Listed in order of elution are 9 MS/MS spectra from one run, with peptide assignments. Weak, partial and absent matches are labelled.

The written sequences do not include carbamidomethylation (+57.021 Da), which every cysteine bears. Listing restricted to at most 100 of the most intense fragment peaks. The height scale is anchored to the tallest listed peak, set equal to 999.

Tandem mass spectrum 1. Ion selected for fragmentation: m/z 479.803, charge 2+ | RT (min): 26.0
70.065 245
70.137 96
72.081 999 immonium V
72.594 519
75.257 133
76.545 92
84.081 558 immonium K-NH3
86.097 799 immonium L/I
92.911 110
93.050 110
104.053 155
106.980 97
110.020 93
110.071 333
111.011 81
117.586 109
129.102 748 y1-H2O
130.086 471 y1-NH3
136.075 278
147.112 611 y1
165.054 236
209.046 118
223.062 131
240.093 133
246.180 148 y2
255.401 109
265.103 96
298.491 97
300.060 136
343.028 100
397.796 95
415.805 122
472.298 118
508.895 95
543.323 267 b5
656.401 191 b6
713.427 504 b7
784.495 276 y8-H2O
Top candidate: RLSSVLGVK
Confidence: medium, 80%
Runners-up: none

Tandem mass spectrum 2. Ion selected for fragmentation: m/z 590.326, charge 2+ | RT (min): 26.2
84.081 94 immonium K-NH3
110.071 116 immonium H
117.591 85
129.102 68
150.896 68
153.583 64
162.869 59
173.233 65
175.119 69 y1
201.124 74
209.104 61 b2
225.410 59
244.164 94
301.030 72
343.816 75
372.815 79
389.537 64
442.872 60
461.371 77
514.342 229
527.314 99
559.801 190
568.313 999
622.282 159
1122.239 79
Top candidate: AHKPHHSIPR
Confidence: very low, 25%
Runners-up: none

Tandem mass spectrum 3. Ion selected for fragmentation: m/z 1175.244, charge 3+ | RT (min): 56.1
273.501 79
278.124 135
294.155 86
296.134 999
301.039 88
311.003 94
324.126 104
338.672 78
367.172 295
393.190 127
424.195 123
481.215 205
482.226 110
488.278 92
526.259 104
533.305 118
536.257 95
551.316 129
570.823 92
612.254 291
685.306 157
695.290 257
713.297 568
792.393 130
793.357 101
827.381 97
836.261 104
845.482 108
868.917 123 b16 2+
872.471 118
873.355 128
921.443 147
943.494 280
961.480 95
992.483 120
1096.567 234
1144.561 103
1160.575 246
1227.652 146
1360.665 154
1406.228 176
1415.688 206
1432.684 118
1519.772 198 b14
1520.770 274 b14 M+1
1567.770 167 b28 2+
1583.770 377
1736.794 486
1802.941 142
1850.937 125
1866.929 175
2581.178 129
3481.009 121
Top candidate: MIAAGLNEERLSAYGCRVHSFISDEDVIATAK
Confidence: low, 55%
Runners-up: none

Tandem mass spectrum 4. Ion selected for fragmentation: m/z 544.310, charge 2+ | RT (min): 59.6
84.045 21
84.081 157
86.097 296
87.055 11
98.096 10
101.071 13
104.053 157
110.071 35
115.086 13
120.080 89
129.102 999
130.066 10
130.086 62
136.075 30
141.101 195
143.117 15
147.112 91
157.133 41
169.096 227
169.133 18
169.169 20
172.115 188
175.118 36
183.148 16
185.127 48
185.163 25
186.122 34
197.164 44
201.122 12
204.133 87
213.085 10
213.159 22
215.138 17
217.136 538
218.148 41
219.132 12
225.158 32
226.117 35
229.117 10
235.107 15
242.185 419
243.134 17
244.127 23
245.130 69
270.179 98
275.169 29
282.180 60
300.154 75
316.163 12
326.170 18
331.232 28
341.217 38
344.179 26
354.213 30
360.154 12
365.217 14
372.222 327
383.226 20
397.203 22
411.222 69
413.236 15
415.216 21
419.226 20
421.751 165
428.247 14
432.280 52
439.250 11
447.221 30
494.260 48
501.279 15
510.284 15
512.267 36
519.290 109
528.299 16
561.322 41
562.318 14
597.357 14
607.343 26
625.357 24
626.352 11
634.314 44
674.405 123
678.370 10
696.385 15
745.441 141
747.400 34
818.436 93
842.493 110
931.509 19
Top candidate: unidentified
A peptide near this m/z would explain some peaks: MLPALETLAK, charge 2, m/z 543.81; its peaks: 147.112: y1 | 218.148: y2 | 245.130: b2 | 331.232: y3 | 432.280: y4 | 561.322: y5 | 674.405: y6 | 745.441: y7 | 842.493: y8

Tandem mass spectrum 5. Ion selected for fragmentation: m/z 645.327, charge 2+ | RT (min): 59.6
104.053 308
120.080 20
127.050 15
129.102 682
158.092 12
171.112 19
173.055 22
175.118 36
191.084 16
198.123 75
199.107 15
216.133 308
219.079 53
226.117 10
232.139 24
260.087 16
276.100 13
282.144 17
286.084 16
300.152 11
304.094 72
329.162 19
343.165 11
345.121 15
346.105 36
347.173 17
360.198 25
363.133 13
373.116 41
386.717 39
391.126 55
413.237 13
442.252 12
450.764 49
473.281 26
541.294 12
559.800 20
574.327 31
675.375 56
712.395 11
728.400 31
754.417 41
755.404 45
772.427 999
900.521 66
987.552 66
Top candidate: unidentified

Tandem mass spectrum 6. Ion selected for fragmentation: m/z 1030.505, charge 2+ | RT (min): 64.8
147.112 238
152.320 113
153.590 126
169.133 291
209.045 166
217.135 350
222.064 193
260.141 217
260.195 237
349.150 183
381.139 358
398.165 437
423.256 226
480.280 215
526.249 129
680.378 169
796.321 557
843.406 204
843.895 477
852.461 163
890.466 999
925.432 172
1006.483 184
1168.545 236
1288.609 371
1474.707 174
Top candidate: no confident match

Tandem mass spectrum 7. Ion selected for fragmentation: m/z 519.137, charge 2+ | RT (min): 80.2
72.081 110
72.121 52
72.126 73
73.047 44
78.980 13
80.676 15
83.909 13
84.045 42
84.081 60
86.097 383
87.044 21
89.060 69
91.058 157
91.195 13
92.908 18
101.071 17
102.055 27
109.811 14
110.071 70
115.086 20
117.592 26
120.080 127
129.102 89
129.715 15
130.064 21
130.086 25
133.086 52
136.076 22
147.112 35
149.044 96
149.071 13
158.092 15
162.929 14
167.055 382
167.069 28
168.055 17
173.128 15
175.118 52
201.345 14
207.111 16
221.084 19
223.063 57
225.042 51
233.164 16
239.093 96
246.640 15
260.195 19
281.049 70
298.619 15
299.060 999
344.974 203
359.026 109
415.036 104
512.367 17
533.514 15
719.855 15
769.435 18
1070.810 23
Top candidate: no peptide assigned

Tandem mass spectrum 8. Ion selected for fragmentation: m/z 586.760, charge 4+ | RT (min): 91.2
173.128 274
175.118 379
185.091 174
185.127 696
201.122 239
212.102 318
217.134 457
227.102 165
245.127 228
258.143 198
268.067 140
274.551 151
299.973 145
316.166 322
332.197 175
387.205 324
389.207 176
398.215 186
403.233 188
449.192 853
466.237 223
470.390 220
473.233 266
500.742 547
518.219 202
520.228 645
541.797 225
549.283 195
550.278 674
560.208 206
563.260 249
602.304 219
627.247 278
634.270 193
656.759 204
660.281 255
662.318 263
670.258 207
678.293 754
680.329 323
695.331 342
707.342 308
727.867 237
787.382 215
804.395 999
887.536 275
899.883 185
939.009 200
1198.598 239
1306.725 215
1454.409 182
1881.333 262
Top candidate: unknown

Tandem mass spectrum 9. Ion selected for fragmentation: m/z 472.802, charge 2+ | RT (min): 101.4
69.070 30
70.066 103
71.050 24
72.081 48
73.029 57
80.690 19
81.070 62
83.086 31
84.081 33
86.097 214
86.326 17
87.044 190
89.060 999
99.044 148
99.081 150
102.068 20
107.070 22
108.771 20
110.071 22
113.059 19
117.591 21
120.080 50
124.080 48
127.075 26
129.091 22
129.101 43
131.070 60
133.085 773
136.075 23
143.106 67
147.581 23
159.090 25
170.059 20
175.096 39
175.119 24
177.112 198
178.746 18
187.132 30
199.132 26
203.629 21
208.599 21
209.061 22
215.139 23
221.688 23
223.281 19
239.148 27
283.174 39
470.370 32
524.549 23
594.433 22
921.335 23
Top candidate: unidentified

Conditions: The analysed material came from Nitrospira moscoviensis. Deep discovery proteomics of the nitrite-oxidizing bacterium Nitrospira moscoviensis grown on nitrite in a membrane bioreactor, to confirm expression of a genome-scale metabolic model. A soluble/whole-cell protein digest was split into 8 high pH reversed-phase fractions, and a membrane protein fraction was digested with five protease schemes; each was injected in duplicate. Experimental condition: run type: fraction series; strain: M-1; genome: NZ_CP011801.1; material: cells; medium: NOB mineral salts medium with nitrite; setting: membrane bioreactor, steady state; extract: soluble protein fraction, high pH reversed-phase fractionated; fraction: high pH fraction 6. Digestion: trypsin. Source instrument: Q Exactive.